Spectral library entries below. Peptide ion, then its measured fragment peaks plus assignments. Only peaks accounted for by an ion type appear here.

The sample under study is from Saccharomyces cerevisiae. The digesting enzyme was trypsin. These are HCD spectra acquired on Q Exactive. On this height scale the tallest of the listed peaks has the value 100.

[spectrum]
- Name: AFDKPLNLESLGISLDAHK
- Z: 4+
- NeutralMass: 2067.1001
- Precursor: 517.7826
m/z (Th);Abundance;assignment
1040.577;14;y10
953.541;7;y9
899.496;3;b8
840.456;64;y8
822.444;9;y8-H2O
786.417;17;b7
783.431;15;y7
769.386;3;b7-NH3
765.422;6;y7-H2O
670.350;100;y6
654.358;3;b6-H2O
652.342;9;y6-H2O
583.317;22;y5
567.309;7;int. PLNLE
542.259;6;b5-NH3
470.234;32;y4
438.270;10;int. PLNL
420.732;11;y8^2
392.221;3;y7^2
385.197;3;b7-NH3^2
355.208;25;y3
337.196;3;y3-H2O
335.679;10;y6^2
334.138;3;b3
330.167;3;int. LES
325.186;15;int. PLN
324.129;7;int. DAH
316.151;3;int. SLD
312.154;11;int. LES-H2O
284.171;29;y2
266.162;14;y2-H2O
263.102;6;int. FD
258.144;16;int. SLG
244.128;11;int. DK
243.133;9;int. LE
228.134;7;int. LN
219.112;19;b2
215.139;6;int. LE-CO
211.144;5;int. PL
201.123;18;int. SL
200.139;6;int. LN-CO
191.117;88;a2
183.149;5;int. PL-CO
173.128;44;int. SL-CO
171.112;6;int. LG
147.112;7;y1
143.117;19;int. LG-CO
Confidence: confident, 99%